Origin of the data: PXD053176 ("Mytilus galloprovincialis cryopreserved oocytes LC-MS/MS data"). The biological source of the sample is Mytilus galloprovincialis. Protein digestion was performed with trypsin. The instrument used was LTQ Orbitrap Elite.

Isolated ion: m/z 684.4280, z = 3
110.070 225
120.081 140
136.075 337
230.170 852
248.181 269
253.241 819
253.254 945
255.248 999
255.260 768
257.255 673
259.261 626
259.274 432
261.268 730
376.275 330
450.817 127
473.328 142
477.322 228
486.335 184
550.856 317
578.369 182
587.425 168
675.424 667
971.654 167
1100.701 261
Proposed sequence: [TMT6plex]-K[TMT6plex]VTLAELYPTTK[TMT6plex] [high]
Mods: a TMT 6/10/11-plex tag on the N-terminus, a TMT 6/10/11-plex tag on K1 and a TMT 6/10/11-plex tag on K12; Formula: C87[13C]12H166N17[15N]3O25; Calculated mass: 2050.2647 Da; Precursor error: -1.2 ppm; Share of listed intensity explained: 36%; Backbone bonds with an ion: 8 of 11; Protein match: Uncharacterized protein (MGAL_10B042898, A0A8B6G341); Residues: 552-563
What each peak is:
imm. Y: 136.075
intact tag: 230.170
y1: 376.275
b4++: 450.817
y2: 477.322
b5++: 486.335
b6++: 550.856
y3: 578.369
b1: 587.425
y4: 675.424
b5: 971.654
b6: 1100.701